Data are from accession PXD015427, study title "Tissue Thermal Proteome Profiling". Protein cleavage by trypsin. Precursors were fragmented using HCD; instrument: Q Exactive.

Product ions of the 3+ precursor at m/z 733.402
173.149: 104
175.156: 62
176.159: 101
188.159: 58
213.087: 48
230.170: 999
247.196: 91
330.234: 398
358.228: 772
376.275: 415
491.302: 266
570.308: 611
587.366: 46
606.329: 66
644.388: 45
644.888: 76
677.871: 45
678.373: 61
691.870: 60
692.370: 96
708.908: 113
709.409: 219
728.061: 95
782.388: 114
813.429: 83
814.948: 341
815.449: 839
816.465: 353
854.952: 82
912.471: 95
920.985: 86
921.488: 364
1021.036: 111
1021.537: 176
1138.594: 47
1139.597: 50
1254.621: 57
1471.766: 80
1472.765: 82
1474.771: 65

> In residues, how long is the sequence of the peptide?
The peptide is 13 residues long.

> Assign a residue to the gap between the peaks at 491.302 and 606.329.
The spacing of 115.027 matches aspartate (D), whose residue mass is 115.027.

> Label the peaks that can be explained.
[(376.275, "y1"), (491.302, "y2"), (606.329, "y3"), (816.465, "y5"), (587.366, "y6²⁺"), (644.388, "y7²⁺"), (708.908, "y8²⁺"), (814.948, "y10²⁺"), (920.985, "y12²⁺"), (358.228, "b1"), (570.308, "b3"), (782.388, "b5"), (691.870, "b8²⁺"), (912.471, "y12-NH3²⁺"), (330.234, "a1"), (213.087, "int. PD"), (813.429, "int. PDENK[+229.1629]"), (230.170, "intact tag"), (692.370, "b8²⁺ iso1")]

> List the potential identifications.
1) [+229.1629]-QPDPDENK[+229.1629]PLDDK[+229.1629] | 0.99

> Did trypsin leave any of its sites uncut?
Missed cleavages: none.